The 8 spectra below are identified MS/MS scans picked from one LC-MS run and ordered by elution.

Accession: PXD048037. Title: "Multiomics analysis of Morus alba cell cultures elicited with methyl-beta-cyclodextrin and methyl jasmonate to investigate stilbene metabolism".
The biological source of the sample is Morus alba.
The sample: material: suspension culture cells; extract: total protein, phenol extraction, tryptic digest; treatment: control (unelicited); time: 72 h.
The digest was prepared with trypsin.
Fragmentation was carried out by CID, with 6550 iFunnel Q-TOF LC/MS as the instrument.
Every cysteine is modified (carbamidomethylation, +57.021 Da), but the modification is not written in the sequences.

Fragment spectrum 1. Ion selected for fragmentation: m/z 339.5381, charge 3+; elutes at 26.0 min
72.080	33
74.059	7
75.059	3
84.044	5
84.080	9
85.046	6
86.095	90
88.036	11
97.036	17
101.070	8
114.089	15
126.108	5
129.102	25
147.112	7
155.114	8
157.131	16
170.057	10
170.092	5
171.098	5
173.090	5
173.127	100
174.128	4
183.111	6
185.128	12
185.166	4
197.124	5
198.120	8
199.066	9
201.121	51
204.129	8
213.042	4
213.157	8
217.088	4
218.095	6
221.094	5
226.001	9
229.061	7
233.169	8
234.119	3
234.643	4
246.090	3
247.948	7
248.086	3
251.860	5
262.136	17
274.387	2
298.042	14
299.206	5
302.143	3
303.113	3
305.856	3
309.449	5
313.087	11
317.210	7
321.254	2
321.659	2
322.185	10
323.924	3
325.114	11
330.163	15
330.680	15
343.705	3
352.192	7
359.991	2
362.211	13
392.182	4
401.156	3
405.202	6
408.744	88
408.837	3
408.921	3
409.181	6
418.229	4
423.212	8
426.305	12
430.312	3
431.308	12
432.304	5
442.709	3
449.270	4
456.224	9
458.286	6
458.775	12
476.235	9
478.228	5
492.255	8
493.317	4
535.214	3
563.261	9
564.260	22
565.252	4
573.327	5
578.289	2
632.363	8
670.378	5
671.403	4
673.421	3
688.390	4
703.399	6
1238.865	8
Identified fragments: y1 147.11, y1(2+) 74.06, y2 262.14, y5 632.36, y6 703.40, y7(2+) 408.74, y8(2+) 458.29, y8(3+) 305.86, b2 201.12, y1-18 129.10, y8-18(2+) 449.27, b2-18 183.11, a2 173.13, int(LA-28) 157.13, int(LA) 185.13, int(VL) 213.16, int(LALK) 426.31, immonium V 72.08, immonium E-18 84.04, immonium K-17 84.08, immonium L/I 86.10
Candidates:
1. TVLALKEDK 95%
Stretches of unproven order: L5-E7

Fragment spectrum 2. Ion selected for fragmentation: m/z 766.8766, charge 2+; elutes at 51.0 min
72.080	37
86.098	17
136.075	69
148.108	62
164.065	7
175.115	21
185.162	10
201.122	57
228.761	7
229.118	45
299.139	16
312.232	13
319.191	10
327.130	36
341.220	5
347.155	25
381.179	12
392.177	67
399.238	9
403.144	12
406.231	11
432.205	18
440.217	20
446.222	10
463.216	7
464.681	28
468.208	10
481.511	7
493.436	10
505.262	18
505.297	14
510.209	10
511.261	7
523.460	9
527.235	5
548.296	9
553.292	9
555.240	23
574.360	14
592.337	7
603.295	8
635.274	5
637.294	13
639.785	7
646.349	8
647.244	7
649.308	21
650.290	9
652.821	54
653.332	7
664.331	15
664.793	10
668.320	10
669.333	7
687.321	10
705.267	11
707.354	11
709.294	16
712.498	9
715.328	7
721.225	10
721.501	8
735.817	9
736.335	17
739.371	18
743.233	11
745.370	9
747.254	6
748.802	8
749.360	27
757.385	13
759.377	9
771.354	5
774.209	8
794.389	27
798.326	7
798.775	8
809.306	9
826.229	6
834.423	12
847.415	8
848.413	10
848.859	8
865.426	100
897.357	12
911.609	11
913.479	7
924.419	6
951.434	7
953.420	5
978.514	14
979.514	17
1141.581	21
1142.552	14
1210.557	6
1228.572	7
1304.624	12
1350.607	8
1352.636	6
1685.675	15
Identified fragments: y4 406.23, y5 505.30, y6 592.34, y7 707.35, y8 794.39, y9 865.43, y10 978.51, y11 1141.58, y12 1304.62, y12(2+) 652.82, b2 229.12, b3 392.18, b4 555.24, b5 668.32, b6 739.37, b11 1228.57, y9-18 847.42, y9-17 848.41, b11-18 1210.56, a2 201.12, int(IYY) 440.22, immonium V 72.08, immonium L/I 86.10, immonium Y 136.08, y10 isotope 979.51
Candidates:
1. DIYYIASDSVTSAK 99%
Stretches of unproven order: D1-I2, S12-K14

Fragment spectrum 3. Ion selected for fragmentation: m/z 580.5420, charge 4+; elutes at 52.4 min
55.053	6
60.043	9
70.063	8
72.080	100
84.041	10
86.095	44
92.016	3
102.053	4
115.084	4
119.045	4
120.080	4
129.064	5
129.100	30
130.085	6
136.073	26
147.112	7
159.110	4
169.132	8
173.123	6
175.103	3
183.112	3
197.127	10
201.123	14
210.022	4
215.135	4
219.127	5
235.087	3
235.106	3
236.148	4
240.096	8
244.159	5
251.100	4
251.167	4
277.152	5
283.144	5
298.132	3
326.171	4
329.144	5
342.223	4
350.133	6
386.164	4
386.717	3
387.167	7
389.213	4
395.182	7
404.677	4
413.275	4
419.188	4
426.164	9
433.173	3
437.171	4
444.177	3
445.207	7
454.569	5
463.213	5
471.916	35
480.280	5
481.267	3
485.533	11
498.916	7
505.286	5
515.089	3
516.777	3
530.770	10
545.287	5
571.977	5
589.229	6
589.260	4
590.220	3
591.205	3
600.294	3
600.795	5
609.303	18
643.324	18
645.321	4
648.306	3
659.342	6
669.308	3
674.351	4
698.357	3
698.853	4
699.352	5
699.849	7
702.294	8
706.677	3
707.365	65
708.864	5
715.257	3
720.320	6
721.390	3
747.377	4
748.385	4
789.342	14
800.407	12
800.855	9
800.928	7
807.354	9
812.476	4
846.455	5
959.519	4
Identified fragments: y5 643.32, y10(2+) 609.30, y12(2+) 707.37, y12(3+) 471.92, y14(2+) 800.41, b3 329.14, b4 444.18, b6 720.32, b7 807.35, y10-18(2+) 600.29, y10-17(2+) 600.80, y12-18(2+) 698.36, y12-17(2+) 698.85, y13-17(2+) 748.39, b2-18 240.10, b4-18 426.16, b5-18 589.23, b5-17 590.22, b7-18 789.34, a1 102.05, int(VP-28) 169.13, int(IS-18) 183.11, int(VP) 197.13, int(IS) 201.12, int(YI) 277.15, int(PVE) 326.17, int(ADY) 350.13, immonium S 60.04, immonium P 70.06, immonium V 72.08, immonium L/I 86.10, immonium Y 136.07, y12-17(2+) isotope 699.35, y12-17(2+) 2nd isotope 699.85
Candidates:
1. EQADYISVPVEGPYKPAHYR 90%
Stretches of unproven order: E1-A3, Y5-I6, P9-V10, E11-K15, P16-R20

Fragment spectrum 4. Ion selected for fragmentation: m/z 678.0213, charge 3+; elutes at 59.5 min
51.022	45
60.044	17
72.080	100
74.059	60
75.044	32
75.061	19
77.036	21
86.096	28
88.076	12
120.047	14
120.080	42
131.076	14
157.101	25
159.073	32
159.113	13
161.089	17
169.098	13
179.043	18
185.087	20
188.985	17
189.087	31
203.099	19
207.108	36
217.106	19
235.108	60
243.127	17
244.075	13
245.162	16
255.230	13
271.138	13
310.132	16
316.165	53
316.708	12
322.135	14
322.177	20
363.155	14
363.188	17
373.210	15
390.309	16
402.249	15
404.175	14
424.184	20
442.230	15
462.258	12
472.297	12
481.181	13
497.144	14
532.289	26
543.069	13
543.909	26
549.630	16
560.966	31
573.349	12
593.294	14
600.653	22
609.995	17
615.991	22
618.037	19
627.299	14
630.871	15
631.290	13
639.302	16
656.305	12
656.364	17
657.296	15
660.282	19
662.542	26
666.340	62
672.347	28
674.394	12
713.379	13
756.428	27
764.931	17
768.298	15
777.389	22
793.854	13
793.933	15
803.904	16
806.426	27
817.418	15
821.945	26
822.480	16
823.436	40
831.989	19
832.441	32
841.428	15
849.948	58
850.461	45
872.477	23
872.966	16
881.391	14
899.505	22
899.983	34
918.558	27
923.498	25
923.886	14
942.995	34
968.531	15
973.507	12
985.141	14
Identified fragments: y1(2+) 74.06, y9 918.56, y12(2+) 573.35, y13(2+) 630.87, y16(2+) 806.43, y17(2+) 849.95, y19(2+) 943.00, b2 235.11, y17-17(2+) 841.43, b3-18 316.17, precursor-17(3+) 672.35, immonium S 60.04, immonium V 72.08, immonium L/I 86.10, immonium F 120.08
Candidates:
1. FSVSTYSDAGVALTSTAVKK 90%
Stretches of unproven order: T5-S7, A9-V11, A12-K19

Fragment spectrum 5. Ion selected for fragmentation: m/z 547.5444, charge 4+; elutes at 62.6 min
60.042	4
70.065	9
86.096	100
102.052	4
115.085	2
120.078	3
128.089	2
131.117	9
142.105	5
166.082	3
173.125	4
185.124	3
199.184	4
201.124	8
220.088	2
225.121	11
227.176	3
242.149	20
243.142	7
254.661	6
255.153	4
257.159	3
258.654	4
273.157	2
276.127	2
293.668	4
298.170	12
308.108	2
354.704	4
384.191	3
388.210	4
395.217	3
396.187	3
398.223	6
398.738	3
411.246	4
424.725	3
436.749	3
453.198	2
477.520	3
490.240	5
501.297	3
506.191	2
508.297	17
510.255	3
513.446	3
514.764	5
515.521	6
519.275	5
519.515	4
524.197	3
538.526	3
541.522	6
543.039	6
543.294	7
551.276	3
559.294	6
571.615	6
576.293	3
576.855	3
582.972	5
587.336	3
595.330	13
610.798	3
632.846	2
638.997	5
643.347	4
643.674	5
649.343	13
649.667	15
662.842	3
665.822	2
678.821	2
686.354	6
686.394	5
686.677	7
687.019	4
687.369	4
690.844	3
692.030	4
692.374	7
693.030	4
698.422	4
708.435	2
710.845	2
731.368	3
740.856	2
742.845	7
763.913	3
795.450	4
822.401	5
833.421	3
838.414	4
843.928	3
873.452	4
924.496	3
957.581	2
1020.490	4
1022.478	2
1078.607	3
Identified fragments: y3 411.25, y4 508.30, y5 595.33, y5(2+) 298.17, y7 795.45, y7(2+) 398.22, y8 924.50, y16(2+) 873.45, y18(3+) 649.34, y19(3+) 692.03, y19(4+) 519.28, b2 242.15, y2-17 257.16, b2-17 225.12, b10-17 1020.49, b10-18(2+) 510.26, b14-18(2+) 731.37, precursor-18(4+) 543.04, precursor-17(4+) 543.29, int(SL) 201.12, int(IL) 227.18, immonium P 70.07, immonium L/I 86.10
Candidates:
1. IQSLAGQHSDILESLSPHVR 90%
Stretches of unproven order: S3-L4, A5-L12, S14-L15, H18-R20

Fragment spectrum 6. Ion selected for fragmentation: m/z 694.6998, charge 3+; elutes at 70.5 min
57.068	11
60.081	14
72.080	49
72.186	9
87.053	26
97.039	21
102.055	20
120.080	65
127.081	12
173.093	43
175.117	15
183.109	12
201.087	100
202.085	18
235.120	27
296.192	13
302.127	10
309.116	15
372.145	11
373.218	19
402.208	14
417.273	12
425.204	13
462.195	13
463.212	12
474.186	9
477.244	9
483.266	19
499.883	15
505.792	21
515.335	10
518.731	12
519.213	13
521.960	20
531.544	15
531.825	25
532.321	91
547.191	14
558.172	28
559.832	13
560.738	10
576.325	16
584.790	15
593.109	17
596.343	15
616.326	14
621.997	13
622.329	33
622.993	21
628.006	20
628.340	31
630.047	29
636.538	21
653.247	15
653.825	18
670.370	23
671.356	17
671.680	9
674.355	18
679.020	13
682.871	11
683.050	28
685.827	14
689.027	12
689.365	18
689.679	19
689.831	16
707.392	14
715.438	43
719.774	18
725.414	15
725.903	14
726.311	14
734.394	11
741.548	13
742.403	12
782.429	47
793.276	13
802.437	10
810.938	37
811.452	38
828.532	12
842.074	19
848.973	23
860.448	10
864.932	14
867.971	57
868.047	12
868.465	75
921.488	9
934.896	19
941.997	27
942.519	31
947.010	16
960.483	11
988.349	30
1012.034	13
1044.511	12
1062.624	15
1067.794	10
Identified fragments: y1 175.12, y5 515.34, y7 715.44, y8 828.53, y10 1062.62, y10(2+) 531.83, y11(2+) 596.34, y14(2+) 782.43, y15(2+) 810.94, y16(2+) 867.97, b2 201.09, b4 462.20, b5 519.21, y15-17(2+) 802.44, b7-18 726.31, a2 173.09, precursor-17(3+) 689.03, int(EPHI) 477.24, immonium V 72.08, immonium N 87.05, immonium E 102.06, immonium F 120.08, precursor-17(3+) isotope 689.37
Candidates:
1. AEFNGPQFEPHITVVGAIR 99%
Stretches of unproven order: A1-E2, P6-F8, P10-H11, T13-V14, V15-I18

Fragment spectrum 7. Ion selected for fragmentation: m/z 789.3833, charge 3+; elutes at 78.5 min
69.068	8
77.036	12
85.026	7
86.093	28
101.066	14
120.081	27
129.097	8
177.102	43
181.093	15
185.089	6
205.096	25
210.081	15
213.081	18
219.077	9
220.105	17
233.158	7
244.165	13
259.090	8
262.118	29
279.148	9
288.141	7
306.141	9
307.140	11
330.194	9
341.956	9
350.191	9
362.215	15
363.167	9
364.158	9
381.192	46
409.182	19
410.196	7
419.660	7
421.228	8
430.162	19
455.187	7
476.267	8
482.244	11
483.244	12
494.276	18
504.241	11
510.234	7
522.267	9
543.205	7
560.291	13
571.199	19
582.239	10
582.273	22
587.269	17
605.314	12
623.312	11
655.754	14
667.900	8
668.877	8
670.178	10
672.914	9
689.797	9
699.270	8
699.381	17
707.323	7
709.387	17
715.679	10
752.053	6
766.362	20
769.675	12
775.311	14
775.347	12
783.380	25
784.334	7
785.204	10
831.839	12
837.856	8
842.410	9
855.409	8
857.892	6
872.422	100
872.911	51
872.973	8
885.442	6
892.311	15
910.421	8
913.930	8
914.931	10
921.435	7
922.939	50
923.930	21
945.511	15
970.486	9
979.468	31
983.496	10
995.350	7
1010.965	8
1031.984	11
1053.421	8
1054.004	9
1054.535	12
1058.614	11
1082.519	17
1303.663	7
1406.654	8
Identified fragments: y6 699.38, y6(2+) 350.19, y8 945.51, y9 1058.61, y14(2+) 766.36, y16(2+) 872.42, y17(2+) 922.94, y18(2+) 979.47, b2 205.10, b3 262.12, b4 409.18, b5 522.27, b6 623.31, y17-18(2+) 913.93, y18-18(2+) 970.49, b6-18 605.31, a2 177.10, a4 381.19, a5 494.28, precursor-18(3+) 783.38, int(PDDGGE) 571.20, immonium L/I 86.09, immonium F 120.08
Candidates:
1. GFGFITPDDGGEDLFVHQSSIK 90%
Stretches of unproven order: G1-F2, P7-D8, D9-D13, F15-V16, H17-K22

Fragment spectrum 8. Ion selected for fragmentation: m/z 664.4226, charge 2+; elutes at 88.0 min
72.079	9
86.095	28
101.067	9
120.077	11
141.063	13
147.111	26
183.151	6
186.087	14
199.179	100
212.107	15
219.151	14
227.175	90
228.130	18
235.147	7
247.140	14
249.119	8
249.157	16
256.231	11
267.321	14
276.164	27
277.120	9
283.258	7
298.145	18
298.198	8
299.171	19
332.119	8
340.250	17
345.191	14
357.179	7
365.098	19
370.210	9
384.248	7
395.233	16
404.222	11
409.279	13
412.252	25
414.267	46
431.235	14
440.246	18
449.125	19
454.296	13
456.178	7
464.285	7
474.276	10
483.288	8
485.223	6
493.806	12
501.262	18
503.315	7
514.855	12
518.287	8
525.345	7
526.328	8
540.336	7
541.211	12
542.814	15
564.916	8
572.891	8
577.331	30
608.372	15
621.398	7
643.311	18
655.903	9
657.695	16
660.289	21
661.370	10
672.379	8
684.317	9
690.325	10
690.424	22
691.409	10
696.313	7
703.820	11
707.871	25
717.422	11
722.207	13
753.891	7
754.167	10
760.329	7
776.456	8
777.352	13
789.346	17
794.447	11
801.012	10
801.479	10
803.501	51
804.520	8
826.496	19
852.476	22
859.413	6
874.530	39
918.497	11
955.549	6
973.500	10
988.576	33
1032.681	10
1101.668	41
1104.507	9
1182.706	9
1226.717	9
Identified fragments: y1 147.11, y4 414.27, y5 577.33, y6 690.42, y7 803.50, y8 874.53, y9 988.58, y10 1101.67, b2 227.18, b4 454.30, b5 525.35, y10-17(2+) 542.81, b6-17 621.40, a2 199.18, precursor-17(2+) 655.90, int(LNA) 299.17, int(LLNA) 412.25, immonium L/I 86.10
Candidates:
1. LLLNALIYPGIK 99%
Stretches of unproven order: P9-I11